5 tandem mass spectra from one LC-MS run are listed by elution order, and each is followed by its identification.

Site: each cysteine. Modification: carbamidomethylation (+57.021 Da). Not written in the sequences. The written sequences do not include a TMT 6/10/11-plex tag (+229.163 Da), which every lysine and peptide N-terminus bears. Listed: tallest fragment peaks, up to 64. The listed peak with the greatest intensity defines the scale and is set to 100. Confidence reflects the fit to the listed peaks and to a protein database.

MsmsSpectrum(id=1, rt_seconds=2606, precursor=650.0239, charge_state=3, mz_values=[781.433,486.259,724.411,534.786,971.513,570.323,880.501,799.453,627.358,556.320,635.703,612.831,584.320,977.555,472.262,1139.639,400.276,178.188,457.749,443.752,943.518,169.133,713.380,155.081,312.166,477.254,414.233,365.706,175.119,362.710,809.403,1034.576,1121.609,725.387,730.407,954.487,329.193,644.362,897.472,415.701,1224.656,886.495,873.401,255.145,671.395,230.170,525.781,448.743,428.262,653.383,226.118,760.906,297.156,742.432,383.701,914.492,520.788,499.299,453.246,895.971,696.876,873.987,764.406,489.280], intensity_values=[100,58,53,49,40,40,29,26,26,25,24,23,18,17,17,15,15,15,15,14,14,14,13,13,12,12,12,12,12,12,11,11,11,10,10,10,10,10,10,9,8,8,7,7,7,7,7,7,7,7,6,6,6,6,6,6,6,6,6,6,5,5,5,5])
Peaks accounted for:
ion	m/z
y1 +R	175.119
y3 +GP	329.193
y4 +V	428.262
y5 +A	499.299
y6 +G	556.320
y7 +A	627.358
y8 +P	724.411
y8++	362.710
y9 +G	781.433
y10 +V	880.501
y11 +P	977.555
y11++	489.280
y12 +G	1034.576
y13 +S	1121.609
b5	730.407
b5++	365.706
b6++ +P	414.233
b7 +S	914.492
b7++	457.749
b8 +G	971.513
b8++	486.259
b9++ +P	534.786
b10++ +V	584.320
b11 +G	1224.656
b11++	612.831
b13++ +PA	696.876
b14++ +G	725.387
b15++ +A	760.906
y2-NH3	255.145
y3-NH3	312.166
y9-NH3	764.406
b5-NH3	713.380
b7-NH3	897.472
b7-H2O++	448.743
b8-NH3	954.487
b8-H2O++	477.254
b9-H2O++	525.781
a7	886.495
a8	943.518
GP internal	155.081
GPA internal	226.118
PAGA internal	297.156
PAGAVG internal	453.246
cleaved tag	230.170
Shortlist:
#1 RGETGPSGPVGPAGAVGPR	confident, 99%
PTMs: only the fixed ones
Molecular formula: C80[13C]4H139N26[15N]O26
Explained intensity: 74%
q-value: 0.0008

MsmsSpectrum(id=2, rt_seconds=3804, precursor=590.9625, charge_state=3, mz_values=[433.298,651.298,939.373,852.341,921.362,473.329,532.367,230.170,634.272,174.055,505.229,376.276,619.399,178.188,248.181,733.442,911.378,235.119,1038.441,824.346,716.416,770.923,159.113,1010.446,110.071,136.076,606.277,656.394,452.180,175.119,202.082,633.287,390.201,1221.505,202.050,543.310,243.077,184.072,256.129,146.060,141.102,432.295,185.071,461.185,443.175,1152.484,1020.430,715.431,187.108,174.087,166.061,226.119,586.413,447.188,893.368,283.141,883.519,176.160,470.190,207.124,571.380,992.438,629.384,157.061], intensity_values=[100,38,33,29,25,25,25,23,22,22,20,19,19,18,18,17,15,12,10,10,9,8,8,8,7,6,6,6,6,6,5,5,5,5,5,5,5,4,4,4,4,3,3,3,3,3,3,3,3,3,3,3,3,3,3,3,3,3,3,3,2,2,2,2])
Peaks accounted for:
ion	m/z
y1 +K	376.276
y2 +G	433.298
y3 +V	532.367
y4 +S	619.399
y5 +N	733.442
b1 +C	390.201
b2 +D	505.229
b3 +E	634.272
b4 +W[Dioxidation]	852.341
b5 +S	939.373
b6 +V	1038.441
b7 +N	1152.484
y5-H2O	715.431
y5-NH3	716.416
b5-H2O	921.362
b6-H2O	1020.430
b8-H2O	1221.505
a3	606.277
a4	824.346
a5	911.378
a6	1010.446
SV-CO internal	159.113
NS-CO internal	174.087
NS-H2O internal	184.072
SV internal	187.108
NS internal	202.082
cleaved tag	230.170
Shortlist:
#1 CDEW[Dioxidation]SVNSVGK	fairly confident, 90%
PTMs: dioxidation on W4
Molecular formula: C69[13C]8H121N17[15N]2O26S
Explained intensity: 63%
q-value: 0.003

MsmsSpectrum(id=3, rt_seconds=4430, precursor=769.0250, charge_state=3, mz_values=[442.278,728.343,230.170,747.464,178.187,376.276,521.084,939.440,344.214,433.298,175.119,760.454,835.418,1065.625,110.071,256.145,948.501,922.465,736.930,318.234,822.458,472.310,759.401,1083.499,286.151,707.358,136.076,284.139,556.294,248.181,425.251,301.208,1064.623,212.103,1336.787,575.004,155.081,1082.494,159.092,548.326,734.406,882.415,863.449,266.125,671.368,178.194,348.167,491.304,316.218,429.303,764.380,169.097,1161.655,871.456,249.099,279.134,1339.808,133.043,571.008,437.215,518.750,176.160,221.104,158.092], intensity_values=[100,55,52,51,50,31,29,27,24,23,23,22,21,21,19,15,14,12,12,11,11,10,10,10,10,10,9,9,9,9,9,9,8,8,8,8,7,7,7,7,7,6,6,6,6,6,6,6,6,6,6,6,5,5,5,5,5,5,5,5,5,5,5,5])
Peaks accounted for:
ion	m/z
y1 +R	175.119
y4 +PAV	442.278
y7 +TTD	759.401
y8 +Y	922.465
y9 +C	1082.494
b1 +N	344.214
b3 +PD	556.294
b5 +GD	728.343
b7 +PG	882.415
b8 +G	939.440
y1-NH3	158.092
y4-NH3	425.251
a1	316.218
PGG internal	212.103
C(cam) immonium	133.043
Y immonium	136.076
W immonium	159.092
cleaved tag	230.170
y9 13C	1083.499
Shortlist:
#1 NPDGDPGGPWCYTTDPAVR with an M+1 precursor	confident, 99%
PTMs: only the fixed ones
Molecular formula: C97[13C]4H147N26[15N]O33S
Explained intensity: 42%
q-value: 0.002

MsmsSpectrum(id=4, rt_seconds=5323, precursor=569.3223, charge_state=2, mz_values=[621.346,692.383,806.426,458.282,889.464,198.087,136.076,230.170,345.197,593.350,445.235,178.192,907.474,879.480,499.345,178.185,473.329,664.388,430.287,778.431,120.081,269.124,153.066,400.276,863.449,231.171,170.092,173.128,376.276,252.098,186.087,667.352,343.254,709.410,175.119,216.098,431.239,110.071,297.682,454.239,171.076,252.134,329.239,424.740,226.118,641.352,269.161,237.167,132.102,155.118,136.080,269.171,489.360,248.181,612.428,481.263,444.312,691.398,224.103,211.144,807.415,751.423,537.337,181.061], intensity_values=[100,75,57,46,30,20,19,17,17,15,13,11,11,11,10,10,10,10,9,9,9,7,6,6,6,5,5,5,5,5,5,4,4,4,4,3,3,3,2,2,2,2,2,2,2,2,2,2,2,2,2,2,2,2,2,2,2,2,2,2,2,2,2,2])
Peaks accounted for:
ion	m/z
y1 +L	132.102
y2 +V	231.171
b1 +D	345.197
b2 +L	458.282
b3 +Y	621.346
b4 +A	692.383
b5 +N	806.426
b6 +T	907.474
b6-H2O	889.464
a2	430.287
a3	593.350
a4	664.388
a5	778.431
a6	879.480
AN internal	186.087
NT-H2O internal	198.087
NT internal	216.098
Y immonium	136.076
cleaved tag	230.170
Shortlist:
#1 DLYANTVL	confident, 99%
PTMs: only the fixed ones
Molecular formula: C49[13C]4H85N10[15N]O16
Explained intensity: 72%
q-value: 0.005

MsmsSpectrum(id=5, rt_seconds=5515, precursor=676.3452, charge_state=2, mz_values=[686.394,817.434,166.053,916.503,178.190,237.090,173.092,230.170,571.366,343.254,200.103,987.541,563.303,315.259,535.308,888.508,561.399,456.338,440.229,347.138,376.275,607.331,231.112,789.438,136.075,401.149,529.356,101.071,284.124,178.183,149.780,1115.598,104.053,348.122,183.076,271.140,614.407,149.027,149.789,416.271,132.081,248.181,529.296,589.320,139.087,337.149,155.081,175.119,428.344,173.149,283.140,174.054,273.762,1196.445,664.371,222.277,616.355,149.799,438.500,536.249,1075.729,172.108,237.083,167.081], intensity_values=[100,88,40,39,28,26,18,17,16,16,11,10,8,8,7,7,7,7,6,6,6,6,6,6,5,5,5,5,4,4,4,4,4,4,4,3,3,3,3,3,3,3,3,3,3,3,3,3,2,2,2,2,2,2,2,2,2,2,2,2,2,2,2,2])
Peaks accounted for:
ion	m/z
y1 +M[Oxidation]	166.053
y2 +A	237.090
b1 +L	343.254
b2 +I	456.338
b3 +D	571.366
b4 +D	686.394
b5 +M	817.434
b6 +V	916.503
b7 +A	987.541
b8 +Q	1115.598
y2-CH4SO	173.092
y3-H2O	347.138
y3-NH3	348.122
a1	315.259
a2	428.344
a5	789.438
a6	888.508
AQ-CO internal	172.108
AQ internal	200.103
AQA internal	271.140
Q immonium	101.071
M immonium	104.053
cleaved tag	230.170
Shortlist:
#1 LIDDMVAQAM[Oxidation]	confident, 99%
PTMs: oxidation on M10
Molecular formula: C54[13C]4H99N12[15N]O19S2
Explained intensity: 72%
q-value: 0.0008

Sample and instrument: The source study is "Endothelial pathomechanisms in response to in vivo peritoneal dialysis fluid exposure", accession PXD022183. Biological source: Homo sapiens. The digestion used trypsin. Instrument and fragmentation method: Q Exactive, HCD.